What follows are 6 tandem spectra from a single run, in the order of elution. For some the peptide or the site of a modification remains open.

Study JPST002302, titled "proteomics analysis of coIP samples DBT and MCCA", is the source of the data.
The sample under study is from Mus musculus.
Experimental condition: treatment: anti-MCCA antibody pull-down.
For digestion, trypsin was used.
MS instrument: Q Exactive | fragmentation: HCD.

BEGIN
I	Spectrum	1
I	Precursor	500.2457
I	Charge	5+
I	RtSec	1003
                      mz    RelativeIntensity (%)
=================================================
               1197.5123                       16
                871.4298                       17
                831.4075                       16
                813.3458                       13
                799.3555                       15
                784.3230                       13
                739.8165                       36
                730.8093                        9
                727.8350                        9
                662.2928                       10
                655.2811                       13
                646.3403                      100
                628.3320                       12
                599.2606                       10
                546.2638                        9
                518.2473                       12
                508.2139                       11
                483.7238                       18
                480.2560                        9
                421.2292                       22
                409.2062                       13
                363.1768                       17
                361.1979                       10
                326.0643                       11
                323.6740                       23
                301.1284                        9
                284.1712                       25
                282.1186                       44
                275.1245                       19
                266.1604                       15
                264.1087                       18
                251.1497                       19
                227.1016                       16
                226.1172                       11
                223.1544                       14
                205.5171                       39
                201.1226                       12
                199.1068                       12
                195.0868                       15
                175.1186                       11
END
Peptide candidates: {"LSGHPEFEAGNVHTDFIPQHHK": "possible, 60%", "something else": "possible, 40%"}
Precursor neutral mass: 2496.192 Da
Fragment annotation: 284.1712: y2; 421.2292: y3; 646.3403: y5; 323.6740: y5(2+); 201.1226: b2; 266.1604: y2-18; 264.1087: internal SGH-18; 282.1186: internal SGH; 363.1768: internal PQH
Probable second peptide in the scan: HLQTYGEHYPLDHFDK, charge 4, m/z 500.74; its peaks: 251.1497: b2; 409.2062: y3; 480.2560: b4; 546.2638: y4; 871.4298: y7

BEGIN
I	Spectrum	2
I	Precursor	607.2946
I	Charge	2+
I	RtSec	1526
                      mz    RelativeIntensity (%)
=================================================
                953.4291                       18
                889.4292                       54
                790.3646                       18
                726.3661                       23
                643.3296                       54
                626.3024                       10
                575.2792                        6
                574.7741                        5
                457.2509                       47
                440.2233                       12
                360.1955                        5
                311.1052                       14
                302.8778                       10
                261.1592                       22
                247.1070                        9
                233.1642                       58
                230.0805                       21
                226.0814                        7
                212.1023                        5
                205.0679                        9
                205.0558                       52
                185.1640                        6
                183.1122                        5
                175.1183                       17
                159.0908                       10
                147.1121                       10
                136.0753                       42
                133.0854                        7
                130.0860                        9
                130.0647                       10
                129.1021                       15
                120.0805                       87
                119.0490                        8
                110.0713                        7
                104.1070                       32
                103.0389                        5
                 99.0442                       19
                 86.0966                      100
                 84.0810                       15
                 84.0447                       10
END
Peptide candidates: {"FLYM[+15.9949]WPNAR": "confident, 99%"}
PTMs: oxidation on M4
Calculated monoisotopic mass: 1212.5750 Da
Error: -0.3 ppm
Bonds covered: 6 of 8
Precursor neutral mass: 1212.575 Da
Fragment annotation: 175.1183: y1; 360.1955: y3; 457.2509: y4; 643.3296: y5; 790.3646: y6; 953.4291: y7; 261.1592: b2; 440.2233: y4-17; 626.3024: y5-17; 726.3661: y6-64; 889.4292: y7-64; 233.1642: a2; 212.1023: internal PN; 311.1052: internal YM[+15.9949]; 86.0966: immonium L/I; 120.0805: immonium F; 136.0753: immonium Y; 159.0908: immonium W

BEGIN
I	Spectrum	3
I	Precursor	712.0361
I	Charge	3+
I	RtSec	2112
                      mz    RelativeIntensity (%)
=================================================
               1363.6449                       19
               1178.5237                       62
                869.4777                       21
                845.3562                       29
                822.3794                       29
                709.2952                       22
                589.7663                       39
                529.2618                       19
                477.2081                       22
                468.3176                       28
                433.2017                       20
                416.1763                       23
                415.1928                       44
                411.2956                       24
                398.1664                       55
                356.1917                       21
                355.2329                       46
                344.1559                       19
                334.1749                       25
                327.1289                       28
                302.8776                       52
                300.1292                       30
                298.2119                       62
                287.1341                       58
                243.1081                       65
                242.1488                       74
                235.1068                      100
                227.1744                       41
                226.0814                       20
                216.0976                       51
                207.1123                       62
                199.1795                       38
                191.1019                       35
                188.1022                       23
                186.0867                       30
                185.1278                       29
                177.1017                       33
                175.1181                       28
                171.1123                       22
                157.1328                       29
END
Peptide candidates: {"YAVGSAC[+57.0215]IGGGQGIALIIQNTA": "probable, 90%"}
PTMs: carbamidomethylation on C7
Calculated monoisotopic mass: 2133.0888 Da
Error: -1.1 ppm
Bonds covered: 7 of 21
Precursor neutral mass: 2133.086 Da
Fragment annotation: 191.1019: y2; 433.2017: y4; 235.1068: b2; 334.1749: b3; 709.2952: b7; 822.3794: b8; 1178.5237: b13; 287.1341: y3-18; 415.1928: y4-18; 416.1763: y4-17; 529.2618: y5-17; 207.1123: a2; 216.0976: internal GSA; 242.1488: internal GIA; 243.1081: internal GGQ; 298.2119: internal IAL; 300.1292: internal GGGQ; 344.1559: internal QNT; 355.2329: internal IIQ; 356.1917: internal IQN; 411.2956: internal IALI; 468.3176: internal LIIQ

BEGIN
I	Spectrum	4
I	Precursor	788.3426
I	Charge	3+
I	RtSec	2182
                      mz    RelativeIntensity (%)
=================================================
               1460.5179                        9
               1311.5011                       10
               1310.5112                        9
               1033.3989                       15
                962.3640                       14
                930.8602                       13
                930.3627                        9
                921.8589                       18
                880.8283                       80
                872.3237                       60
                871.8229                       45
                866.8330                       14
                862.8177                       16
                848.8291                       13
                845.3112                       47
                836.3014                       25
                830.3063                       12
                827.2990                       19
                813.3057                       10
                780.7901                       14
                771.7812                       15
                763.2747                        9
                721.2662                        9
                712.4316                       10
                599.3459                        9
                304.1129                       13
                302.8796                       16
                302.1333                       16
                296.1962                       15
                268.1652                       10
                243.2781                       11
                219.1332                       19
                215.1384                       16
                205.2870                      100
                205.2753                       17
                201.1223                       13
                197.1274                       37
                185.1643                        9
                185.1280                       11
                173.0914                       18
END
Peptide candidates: {"TSDM[+15.9949]GGYATC[+57.0215]HDFTEAVITALS": "probable, 90%"}
PTMs: oxidation on M4 and carbamidomethylation on C10
Calculated monoisotopic mass: 2362.0093 Da
Error: -1.4 ppm
Bonds covered: 6 of 21
Precursor neutral mass: 2362.006 Da
Fragment annotation: 219.1332: y2; 304.1129: b3; 780.7901: b14(2+); 845.3112: b15(2+); 880.8283: b16(2+); 930.3627: b17(2+); 201.1223: y2-18; 721.2662: b13-18(2+); 771.7812: b14-18(2+); 836.3014: b15-18(2+); 871.8229: b16-18(2+); 302.1333: internal TEA; 872.3237: b16-18(2+) M+1; 930.8602: b17(2+) M+1

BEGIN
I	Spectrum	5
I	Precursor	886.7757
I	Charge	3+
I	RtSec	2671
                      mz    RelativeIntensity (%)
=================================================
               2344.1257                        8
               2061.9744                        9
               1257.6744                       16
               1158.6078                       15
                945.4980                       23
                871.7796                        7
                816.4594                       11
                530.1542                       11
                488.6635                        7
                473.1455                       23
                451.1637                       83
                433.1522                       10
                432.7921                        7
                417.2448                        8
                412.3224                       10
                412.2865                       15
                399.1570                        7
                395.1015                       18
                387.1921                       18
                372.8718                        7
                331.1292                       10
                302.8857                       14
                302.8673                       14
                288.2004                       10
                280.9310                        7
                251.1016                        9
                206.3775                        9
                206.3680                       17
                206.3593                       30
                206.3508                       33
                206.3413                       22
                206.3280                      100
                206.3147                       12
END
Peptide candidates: unassigned
Precursor neutral mass: 2657.305 Da

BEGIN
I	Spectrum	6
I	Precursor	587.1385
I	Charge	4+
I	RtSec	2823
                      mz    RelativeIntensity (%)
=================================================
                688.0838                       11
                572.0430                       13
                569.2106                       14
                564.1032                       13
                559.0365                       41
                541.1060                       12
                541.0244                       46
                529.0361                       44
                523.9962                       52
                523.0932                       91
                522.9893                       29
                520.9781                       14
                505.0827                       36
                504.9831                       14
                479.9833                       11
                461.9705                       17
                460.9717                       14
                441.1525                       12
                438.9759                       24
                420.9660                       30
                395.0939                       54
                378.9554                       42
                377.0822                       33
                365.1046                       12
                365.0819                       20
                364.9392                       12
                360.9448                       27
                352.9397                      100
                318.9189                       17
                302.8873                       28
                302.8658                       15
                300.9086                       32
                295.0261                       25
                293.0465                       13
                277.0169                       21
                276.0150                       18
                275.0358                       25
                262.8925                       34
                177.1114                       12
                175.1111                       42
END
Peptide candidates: none found
Precursor neutral mass: 2344.525 Da